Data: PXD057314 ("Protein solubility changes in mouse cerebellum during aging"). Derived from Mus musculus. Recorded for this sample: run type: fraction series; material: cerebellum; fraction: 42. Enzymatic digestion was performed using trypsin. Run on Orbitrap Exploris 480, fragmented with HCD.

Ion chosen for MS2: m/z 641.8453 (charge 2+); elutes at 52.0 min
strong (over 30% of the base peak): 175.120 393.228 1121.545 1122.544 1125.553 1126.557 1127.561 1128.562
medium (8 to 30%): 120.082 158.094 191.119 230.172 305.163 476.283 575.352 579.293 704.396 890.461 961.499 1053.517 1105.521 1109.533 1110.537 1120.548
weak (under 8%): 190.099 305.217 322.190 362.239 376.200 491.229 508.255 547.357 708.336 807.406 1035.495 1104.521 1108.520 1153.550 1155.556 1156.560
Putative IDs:
1) (tmtpro)-GNVEADAFR (0.99)
Mods: a TMTpro tag on the N-terminus; Chemical formula: C49[13C]7H88N14[15N]2O18; Theoretical neutral mass: 1281.6638 Da; Error: +9.5 ppm; Matched intensity: 43%; Cleavages seen: 8 of 8; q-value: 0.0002; Protein match: F-box only protein 22 (Fbxo22, Q78JE5); Organism: Mus musculus
Identified fragments:
393.228  y3+
175.120  y1+
579.293  y5+
890.461  b6+
575.352  b3+
120.082  imm(F)
704.396  b4+
476.283  b2+
305.163  y2-NH3+
961.499  b7+
158.094  y1-NH3+
547.357  a3+
708.336  y6+
376.200  y3-NH3+
305.217  tag ion
491.229  y4-NH3+
508.255  y4+
322.190  y2+
807.406  y7+
362.239  b1+